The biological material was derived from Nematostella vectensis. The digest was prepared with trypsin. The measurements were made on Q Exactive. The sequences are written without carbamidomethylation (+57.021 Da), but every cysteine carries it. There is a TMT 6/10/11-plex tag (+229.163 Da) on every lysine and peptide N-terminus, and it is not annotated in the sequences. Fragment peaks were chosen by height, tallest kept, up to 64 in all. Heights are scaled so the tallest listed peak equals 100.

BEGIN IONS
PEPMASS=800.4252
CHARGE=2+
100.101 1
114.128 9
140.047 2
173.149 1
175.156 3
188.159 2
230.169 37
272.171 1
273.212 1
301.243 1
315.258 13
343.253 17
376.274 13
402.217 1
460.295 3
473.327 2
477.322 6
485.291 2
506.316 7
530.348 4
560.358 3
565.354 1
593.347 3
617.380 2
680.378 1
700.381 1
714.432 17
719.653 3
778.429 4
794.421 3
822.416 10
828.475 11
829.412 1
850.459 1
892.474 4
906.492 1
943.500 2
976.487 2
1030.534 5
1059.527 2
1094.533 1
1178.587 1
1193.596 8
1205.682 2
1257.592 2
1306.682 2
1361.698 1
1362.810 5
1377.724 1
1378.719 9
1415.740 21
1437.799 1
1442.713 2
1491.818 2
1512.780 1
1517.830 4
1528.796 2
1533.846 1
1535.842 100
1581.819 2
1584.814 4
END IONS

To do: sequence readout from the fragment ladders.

The precursor at m/z 800.4252, charge 2+, has a neutral mass of 1598.836 Da.

y ladder from the C-terminus, baseline water + proton = 19.018:
y1 376.274: +357.256 = K(+229.16)
y2 477.322: +101.048 = T
y? 778.429: +301.107 = perhaps D + W (order unknown)
y? 892.474: +114.045 = N
y? 1094.533: +202.059 = perhaps A + M, or D + S (order unknown)
y? 1257.592: +163.059 = Y
Last y ion to whole peptide (MH+): 342.25 = L/I with the terminal +229.16

b ladder from the N-terminus, baseline proton = 1.007:
b1 343.253: +342.246 = L/I with the terminal +229.16
b2 506.316: +163.063 = Y
b3 593.347: +87.031 = S
b5 822.416: +229.069 = perhaps D + N (order unknown)
b7 976.487: +154.071 = perhaps G + P (order unknown)
MH+ - H2O - last b ion: 605.35 = a gap, left open

Across the two ladders, b 593.347 to the complement of y 892.474: 115.03 = D
Across the two ladders, b 976.487 to the complement of y 477.322: 147.04 = M(+15.99)

These singly charged ions give only part of the sequence: LYSDN[154.071 Da]M(ox)TK. I and L are not distinguished.

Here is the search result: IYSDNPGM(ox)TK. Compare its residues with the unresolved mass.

154.071: PG, 154.074 by calculation
Whole peptide: calculated 1598.838 Da, measured 1598.836.

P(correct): 0.99
Assigned peaks:
  230.17 intact tag
  315.26 a1
  343.25 b1
  376.27 y1
  460.30 y2-17
  477.32 y2
  506.32 b2
  560.36 y3-64
  565.35 a3
  593.35 b3
  617.38 y4-64
  714.43 y5-64
  778.43 y5
  794.42 a5
  822.42 b5
  828.48 y6-64
  892.47 y6
  943.50 y7-64
  976.49 b7
  1030.53 y8-64
  1059.53 b8-64
  1094.53 y8
  1193.60 y9-64
  1257.59 y9